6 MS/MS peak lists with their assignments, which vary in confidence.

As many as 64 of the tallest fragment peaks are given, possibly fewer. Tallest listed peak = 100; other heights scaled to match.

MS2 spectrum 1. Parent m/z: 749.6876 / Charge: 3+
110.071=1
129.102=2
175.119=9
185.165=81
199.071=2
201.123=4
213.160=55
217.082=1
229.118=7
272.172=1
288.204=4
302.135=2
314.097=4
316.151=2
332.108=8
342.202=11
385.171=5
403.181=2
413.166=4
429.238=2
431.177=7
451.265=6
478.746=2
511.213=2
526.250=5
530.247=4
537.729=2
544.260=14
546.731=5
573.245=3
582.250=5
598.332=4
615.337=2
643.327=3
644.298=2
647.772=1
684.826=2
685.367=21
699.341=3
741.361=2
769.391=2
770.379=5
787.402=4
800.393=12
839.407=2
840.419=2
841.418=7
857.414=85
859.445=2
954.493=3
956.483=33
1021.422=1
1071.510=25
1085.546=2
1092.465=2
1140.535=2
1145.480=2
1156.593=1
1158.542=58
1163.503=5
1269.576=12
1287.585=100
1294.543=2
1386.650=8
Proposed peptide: none found

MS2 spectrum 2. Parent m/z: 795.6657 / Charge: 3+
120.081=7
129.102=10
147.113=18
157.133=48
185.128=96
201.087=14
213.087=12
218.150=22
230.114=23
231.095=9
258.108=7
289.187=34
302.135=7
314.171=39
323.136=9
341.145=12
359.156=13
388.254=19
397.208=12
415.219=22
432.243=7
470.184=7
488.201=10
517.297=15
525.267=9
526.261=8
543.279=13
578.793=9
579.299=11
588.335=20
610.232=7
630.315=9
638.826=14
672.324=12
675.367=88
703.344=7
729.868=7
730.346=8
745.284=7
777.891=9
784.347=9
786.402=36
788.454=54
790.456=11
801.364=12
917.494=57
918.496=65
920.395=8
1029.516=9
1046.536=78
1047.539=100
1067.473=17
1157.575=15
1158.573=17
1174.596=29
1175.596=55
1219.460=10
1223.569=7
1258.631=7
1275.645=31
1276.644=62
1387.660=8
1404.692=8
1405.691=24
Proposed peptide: REC[Carbamidomethyl]PSDEC[Carbamidomethyl]GAGVFM[Carbamidomethyl]ASHFDR
ID confidence: 0.20
Lower-ranked matches: REC[Carbamidomethyl]PSDEC[Carbamidomethyl]GAGVFMASH[Carbamidomethyl]FDR, probability 0.15; something unlisted, probability 0.65
Annotation for the first candidate:
  1067.473 y8
  1219.460 b11
  920.395 y7
  1223.569 y10
  745.284 b6
  120.081 imm F
  610.232 b11++

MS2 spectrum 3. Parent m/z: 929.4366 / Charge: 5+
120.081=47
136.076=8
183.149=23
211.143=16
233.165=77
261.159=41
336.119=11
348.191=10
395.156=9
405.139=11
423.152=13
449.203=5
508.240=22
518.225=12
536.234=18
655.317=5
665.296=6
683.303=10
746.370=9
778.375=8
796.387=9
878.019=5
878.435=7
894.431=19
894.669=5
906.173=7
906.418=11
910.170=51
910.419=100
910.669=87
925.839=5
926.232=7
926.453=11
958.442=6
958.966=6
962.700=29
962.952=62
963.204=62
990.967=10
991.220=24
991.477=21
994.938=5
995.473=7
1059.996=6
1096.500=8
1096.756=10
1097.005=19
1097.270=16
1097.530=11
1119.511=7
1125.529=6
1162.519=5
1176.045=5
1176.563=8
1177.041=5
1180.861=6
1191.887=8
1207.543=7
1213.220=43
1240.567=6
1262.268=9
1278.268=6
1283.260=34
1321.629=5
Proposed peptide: FLSN[Deamidated]GYIPIPGQQDKDNFQETMEAMHIMGFSHEEILSM[Oxidation]LK
ID confidence: 0.45
Lower-ranked matches: FLSN[Deamidated]GYIPIPGQQDKDNFQETMEAMHIM[Oxidation]GFSHEEILSMLK, probability 0.40; FLSN[Deamidated]GYIPIPGQQDKDNFQETMEAM[Oxidation]HIMGFSHEEILSMLK, probability 0.05; something unlisted, probability 0.10
Source protein: Myosin-10 (MYH10, P35580) | Protein positions: 309-348
Annotation for the first candidate:
  233.165 a2
  120.081 imm F
  1213.220 y31+++
  261.159 b2
  1283.260 y33+++
  894.431 y15++
  423.152 internal SN[Deamidated]GY
  336.119 internal N[Deamidated]GY
  348.191 b3
  683.303 b6
  796.387 b7
  778.375 b7-H2O
  136.076 imm Y
  995.473 y17++
  665.296 b6-H2O
  1125.529 y19++
  1240.567 y21++
  1180.861 y30+++
  1059.996 y18++
  925.839 precursor-H2O^5
  1176.045 y20++
  449.203 internal N[Deamidated]GYI

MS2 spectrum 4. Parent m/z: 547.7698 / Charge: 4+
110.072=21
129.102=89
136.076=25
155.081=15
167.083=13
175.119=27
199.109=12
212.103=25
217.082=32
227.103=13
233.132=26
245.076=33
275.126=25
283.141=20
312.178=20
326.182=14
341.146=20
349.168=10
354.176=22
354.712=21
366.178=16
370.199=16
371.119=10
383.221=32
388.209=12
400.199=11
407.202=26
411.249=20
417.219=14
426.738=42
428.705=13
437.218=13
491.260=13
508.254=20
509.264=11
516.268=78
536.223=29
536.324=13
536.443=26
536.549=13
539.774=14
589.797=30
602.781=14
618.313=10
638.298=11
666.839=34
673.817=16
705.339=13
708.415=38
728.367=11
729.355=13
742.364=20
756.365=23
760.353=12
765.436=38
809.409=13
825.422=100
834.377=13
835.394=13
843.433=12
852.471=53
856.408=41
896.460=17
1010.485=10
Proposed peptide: HHLQPENPGPGGAAPS[Dehydrated]LEQNR
ID confidence: 0.50
Lower-ranked matches: HHLQPENPGPGGAAPSLE[Dehydrated]QNR, probability 0.40
Source protein: Ribosomal RNA processing protein 1 homolog B (RRP1B, Q14684) | Protein positions: 407-427
Annotation for the first candidate:
  825.422 y7
  516.268 b4
  856.408 b7
  666.839 y14++
  589.797 y12++
  175.119 y1
  275.126 b2
  212.103 internal GPG
  756.365 b16-H2O++
  354.176 internal PGGAA
  110.072 imm H
  341.146 internal PEN
  742.364 b6
  283.141 internal PGGA
  896.460 y8
  673.817 b14-NH3++
  370.199 b3-H2O
  366.178 internal NPGP
  602.781 b12-NH3++
  417.219 y3
  428.705 b7++
  437.218 internal PGPGGA
  388.209 b3
  638.298 b13-NH3++
  400.199 y3-NH3
  728.367 y6
  1010.485 b9
  618.313 y13++

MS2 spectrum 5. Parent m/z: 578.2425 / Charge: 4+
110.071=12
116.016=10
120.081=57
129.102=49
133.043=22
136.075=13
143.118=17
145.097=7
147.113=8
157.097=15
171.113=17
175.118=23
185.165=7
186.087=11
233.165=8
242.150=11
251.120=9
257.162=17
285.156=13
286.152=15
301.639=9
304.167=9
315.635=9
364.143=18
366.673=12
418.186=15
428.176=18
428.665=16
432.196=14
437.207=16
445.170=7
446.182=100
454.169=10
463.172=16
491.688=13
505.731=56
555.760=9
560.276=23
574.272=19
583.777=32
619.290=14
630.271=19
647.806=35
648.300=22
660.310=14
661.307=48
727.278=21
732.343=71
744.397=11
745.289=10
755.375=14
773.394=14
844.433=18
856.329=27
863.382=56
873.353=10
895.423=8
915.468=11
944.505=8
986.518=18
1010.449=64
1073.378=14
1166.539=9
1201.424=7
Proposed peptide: REC[Carbamidomethyl]PSD[Dehydrated]EC[Carbamidomethyl]GAGVFMASHFDR
ID confidence: 0.60
Lower-ranked matches: REC[Carbamidomethyl]PSDE[Dehydrated]C[Carbamidomethyl]GAGVFMASHFDR, probability 0.25; REC[Carbamidomethyl]PS[Dehydrated]DEC[Carbamidomethyl]GAGVFMASHFDR, probability 0.05
Source protein: Ubiquitin-ribosomal protein eS31 fusion protein (RPS27A, P62979) | Protein positions: 119-138
Annotation for the first candidate:
  446.182 b3
  732.343 y6
  1010.449 y8
  120.081 imm F
  863.382 y7
  505.731 y8++
  129.102 internal GV-CO
  661.307 y5
  647.806 y12++
  583.777 y10++
  856.329 b7
  175.118 y1
  133.043 imm C(cam)
  727.278 b6
  630.271 b5
  574.272 y4
  364.143 b6++
  428.176 b3-H2O
  437.207 y3
  428.665 b7++
  286.152 b2
  418.186 a3
  157.097 internal GV
  432.196 y7++
  1073.378 b9
  619.290 y11++
  285.156 internal GAGV
  110.071 imm H
  366.673 y6++
  186.087 internal GAG
  315.635 b5++
  1166.539 y10
  304.167 internal GVF
  1201.424 b11

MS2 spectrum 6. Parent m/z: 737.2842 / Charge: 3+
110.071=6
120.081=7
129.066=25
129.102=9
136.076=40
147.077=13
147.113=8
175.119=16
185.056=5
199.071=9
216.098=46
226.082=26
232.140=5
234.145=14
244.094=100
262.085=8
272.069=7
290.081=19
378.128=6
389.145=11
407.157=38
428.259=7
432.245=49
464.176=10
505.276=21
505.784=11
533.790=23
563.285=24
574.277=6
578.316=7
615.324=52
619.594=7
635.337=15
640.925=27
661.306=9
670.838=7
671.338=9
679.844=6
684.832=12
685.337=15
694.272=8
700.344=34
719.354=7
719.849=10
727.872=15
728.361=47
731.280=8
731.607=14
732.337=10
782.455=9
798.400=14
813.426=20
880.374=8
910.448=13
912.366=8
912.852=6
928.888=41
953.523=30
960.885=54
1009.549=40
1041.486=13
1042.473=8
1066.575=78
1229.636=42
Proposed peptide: EC[Carbamidomethyl]PSDEC[Carbamidomethyl]GAGVFM[Oxidation]ASHFDR plus a sodium ion in place of a proton (+21.982 Da), site not determined
ID confidence: 0.40
Lower-ranked matches: something unlisted, probability 0.60
Annotation:
  960.885 y17++
  928.888 y17-CH4SO++
  640.925 y17+++
  290.081 b2
  175.119 y1
  731.607 precursor-NH3+++
  732.337 y6
  661.306 y5
  912.366 y16++
  262.085 a2
  731.280 precursor-H2O+++
  694.272 y18+++
  120.081 imm F
  272.069 b2-H2O
  574.277 y4
  110.071 imm H

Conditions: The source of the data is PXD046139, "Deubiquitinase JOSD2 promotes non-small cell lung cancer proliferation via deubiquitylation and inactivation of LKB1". The sample comes from Homo sapiens. Sample conditions: material: cell lysate affinity pull-down. Enzyme used for proteolysis: trypsin. Recorded with HCD fragmentation (instrument: Q Exactive Plus).